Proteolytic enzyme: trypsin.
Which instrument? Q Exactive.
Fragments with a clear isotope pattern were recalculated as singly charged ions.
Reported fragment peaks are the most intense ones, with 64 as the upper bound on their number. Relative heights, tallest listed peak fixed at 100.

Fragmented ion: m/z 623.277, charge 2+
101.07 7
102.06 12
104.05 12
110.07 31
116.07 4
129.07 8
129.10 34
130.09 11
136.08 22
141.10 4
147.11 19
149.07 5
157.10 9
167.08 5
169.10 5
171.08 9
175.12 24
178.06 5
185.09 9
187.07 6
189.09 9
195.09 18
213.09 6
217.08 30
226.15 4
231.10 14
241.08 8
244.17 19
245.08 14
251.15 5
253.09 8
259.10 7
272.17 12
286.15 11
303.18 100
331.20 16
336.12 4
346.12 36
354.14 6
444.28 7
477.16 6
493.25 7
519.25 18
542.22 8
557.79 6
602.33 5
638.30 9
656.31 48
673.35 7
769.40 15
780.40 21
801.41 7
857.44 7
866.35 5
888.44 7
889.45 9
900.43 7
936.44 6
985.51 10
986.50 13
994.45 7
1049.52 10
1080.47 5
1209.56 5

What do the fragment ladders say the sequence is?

Precursor record: m/z 623.277 | charge 2+ | neutral mass 1244.539 Da.

y ions read from the C-terminal end; the starting point is water plus a proton (19.018):
y1 175.12: +156.10 = R
y2 303.18: +128.06 = Q
y4 519.25: +216.07 = a gap, perhaps D + T, or E + S
y5 656.31: +137.06 = H
y6 769.40: +113.09 = L/I
y7 900.43: +131.03 = M
The whole peptide (MH+) lies 345.12 above the last y ion, matching an open gap

b series, N-terminal residue first, counted from a proton (1.007):
b2 217.08: +216.07 = a gap, perhaps D + T, or E + S
b3 346.12: +129.04 = E
b4 477.16: +131.04 = M

These singly charged ions give only part of the sequence: <216.07>EMLH<216.07>QR. L is written for L/I.

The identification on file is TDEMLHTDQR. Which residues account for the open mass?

216.07 = TD (calculated 216.075)
216.07 = TD (calculated 216.075)
Peptide mass: 1244.546 Da (calculated).

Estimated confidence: 0.99
Peak assignments:
imm. Q 101.07
imm. E 102.06
imm. M 104.05
imm. H 110.07
y1+ 175.12
a2+ 189.09
b2+ 217.08
int DE 245.08
int LH 251.15
y2-NH3+ 286.15
y2+ 303.18
b3+ 346.12
int HTD 354.14
b4+ 477.16
y4+ 519.25
y5-H2O+ 638.30
y5+ 656.31
y6+ 769.40
y7+ 900.43